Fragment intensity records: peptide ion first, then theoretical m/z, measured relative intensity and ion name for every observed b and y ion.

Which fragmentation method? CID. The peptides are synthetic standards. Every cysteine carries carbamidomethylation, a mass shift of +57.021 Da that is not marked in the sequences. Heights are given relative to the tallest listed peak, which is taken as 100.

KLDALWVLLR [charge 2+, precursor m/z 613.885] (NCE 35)
  175.119 / 1% [y1]
  242.186 / 6% [b2]
  271.171 / 1% [b5(2+)]
  288.203 / 7% [y2]
  357.213 / 13% [b3]
  364.211 / 1% [b6(2+)]
  400.263 / 3% [y6(2+)]
  401.287 / 18% [y3]
  413.745 / 1% [b7(2+)]
  428.250 / 6% [b4]
  470.287 / 1% [b8(2+)]
  493.295 / 1% [y8(2+)]
  500.355 / 27% [y4]
  541.334 / 23% [b5]
  549.837 / 1% [y9(2+)]
  686.435 / 91% [y5]
  727.414 / 12% [b6]
  799.519 / 39% [y6]
  826.482 / 10% [b7]
  870.556 / 53% [y7]
  939.566 / 8% [b8]
  985.583 / 100% [y8]
  1052.650 / 9% [b9]
  1098.667 / 66% [y9]

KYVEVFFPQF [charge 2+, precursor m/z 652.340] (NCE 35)
  292.166 / 1% [b2]
  294.145 / 2% [y2]
  383.710 / 1% [b6(2+)]
  391.198 / 67% [y3]
  391.234 / 67% [b3]
  457.245 / 1% [b7(2+)]
  505.771 / 2% [b8(2+)]
  520.277 / 12% [b4]
  538.266 / 43% [y4]
  569.800 / 17% [b9(2+)]
  619.345 / 40% [b5]
  685.334 / 21% [y5]
  766.413 / 49% [b6]
  784.403 / 7% [y6]
  913.445 / 100% [y7]
  913.482 / 100% [b7]
  1010.535 / 4% [b8]
  1012.514 / 1% [y8]
  1138.593 / 10% [b9]
  1175.577 / 1% [y9]

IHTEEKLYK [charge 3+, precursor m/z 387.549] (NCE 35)
  126.079 / 1% [b2(2+)]
  147.113 / 6% [y1]
  176.603 / 1% [b3(2+)]
  212.134 / 2% [y3(2+)]
  241.124 / 1% [b4(2+)]
  251.150 / 38% [b2]
  276.181 / 6% [y4(2+)]
  310.176 / 10% [y2]
  340.703 / 51% [y5(2+)]
  352.198 / 6% [b3]
  405.224 / 1% [y6(2+)]
  423.260 / 15% [y3]
  426.235 / 3% [b7(2+)]
  455.748 / 100% [y7(2+)]
  481.241 / 27% [b4]
  507.766 / 10% [b8(2+)]
  524.277 / 43% [y8(2+)]
  551.355 / 2% [y4]
  610.283 / 6% [b5]
  680.398 / 6% [y5]
  738.378 / 2% [b6]
  809.440 / 1% [y6]
  851.462 / 1% [b7]
  910.488 / 1% [y7]

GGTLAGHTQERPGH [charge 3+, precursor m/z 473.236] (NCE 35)
  156.077 / 2% [y1]
  213.098 / 1% [y2]
  216.098 / 8% [b3]
  233.630 / 1% [y4(2+)]
  298.151 / 1% [y5(2+)]
  310.151 / 3% [y3]
  329.182 / 3% [b4]
  348.177 / 1% [b8(2+)]
  362.180 / 1% [y6(2+)]
  400.219 / 4% [b5]
  412.206 / 1% [b9(2+)]
  412.704 / 9% [y7(2+)]
  466.252 / 2% [y4]
  476.728 / 1% [b10(2+)]
  481.234 / 6% [y8(2+)]
  545.263 / 100% [y10(2+)]
  554.778 / 2% [b11(2+)]
  594.299 / 1% [b7]
  595.295 / 3% [y5]
  601.805 / 49% [y11(2+)]
  631.815 / 5% [b13(2+)]
  652.329 / 10% [y12(2+)]
  680.839 / 1% [y13(2+)]
  695.347 / 1% [b8]
  723.353 / 2% [y6]
  823.406 / 1% [b9]
  824.401 / 2% [y7]
  952.448 / 1% [b10]
  1018.481 / 1% [y9]
  1108.549 / 1% [b11]

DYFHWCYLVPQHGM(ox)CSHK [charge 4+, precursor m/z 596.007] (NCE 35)
  186.106 / 1% [y3(2+)]
  226.761 / 1% [y5(3+)]
  266.121 / 1% [y4(2+)]
  279.098 / 6% [b2]
  282.116 / 1% [b4(2+)]
  284.172 / 1% [y2]
  334.141 / 1% [y8(3+)]
  366.492 / 10% [y9(3+)]
  371.204 / 1% [y3]
  375.156 / 1% [b5(2+)]
  399.515 / 3% [y10(3+)]
  426.166 / 1% [b3]
  436.679 / 1% [y7(2+)]
  437.210 / 2% [y11(3+)]
  455.171 / 6% [b6(2+)]
  491.564 / 13% [y12(3+)]
  500.708 / 2% [y8(2+)]
  531.234 / 2% [y4]
  536.703 / 22% [b7(2+)]
  544.908 / 2% [y13(3+)]
  549.234 / 100% [y9(2+)]
  549.578 / 100% [b12(3+)]
  563.225 / 1% [b4]
  568.586 / 3% [b13(3+)]
  593.245 / 1% [b8(2+)]
  606.934 / 1% [y14(3+)]
  642.779 / 41% [b9(2+)]
  652.620 / 4% [y15(3+)]
  655.311 / 33% [y11(2+)]
  670.941 / 1% [b15(3+)]
  678.270 / 1% [y5]
  691.305 / 1% [b10(2+)]
  701.643 / 67% [y16(3+)]
  735.291 / 1% [y6]
  736.842 / 17% [y12(2+)]
  749.304 / 1% [b5]
  755.335 / 1% [b11(2+)]
  816.858 / 1% [y13(2+)]
  823.864 / 1% [b12(2+)]
  852.375 / 1% [b13(2+)]
  872.350 / 2% [y7]
  909.335 / 4% [b6]
  978.427 / 1% [y15(2+)]
  1000.409 / 1% [y8]
  1005.908 / 1% [b15(2+)]
  1049.424 / 1% [b16(2+)]
  1072.398 / 8% [b7]
  1097.462 / 1% [y9]
  1185.482 / 9% [b8]
  1284.551 / 2% [b9]

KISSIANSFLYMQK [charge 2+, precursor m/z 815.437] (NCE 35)
  242.186 / 2% [b2]
  275.171 / 4% [y2]
  329.218 / 5% [b3]
  401.227 / 2% [b8(2+)]
  406.212 / 14% [y3]
  416.250 / 5% [b4]
  529.334 / 11% [b5]
  531.303 / 2% [b10(2+)]
  551.273 / 7% [y9(2+)]
  569.275 / 41% [y4]
  600.372 / 15% [b6]
  612.835 / 5% [b11(2+)]
  651.332 / 12% [y11(2+)]
  678.355 / 8% [b12(2+)]
  682.359 / 17% [y5]
  694.848 / 4% [y12(2+)]
  714.414 / 20% [b7]
  742.384 / 8% [b13(2+)]
  751.390 / 100% [y13(2+)]
  801.446 / 20% [b8]
  829.428 / 10% [y6]
  916.460 / 14% [y7]
  948.515 / 5% [b9]
  1030.503 / 32% [y8]
  1061.599 / 17% [b10]
  1101.540 / 62% [y9]
  1214.624 / 17% [y10]
  1224.662 / 20% [b11]
  1301.656 / 11% [y11]
  1355.703 / 14% [b12]
  1388.688 / 41% [y12]
  1483.761 / 11% [b13]
  1501.772 / 11% [y13]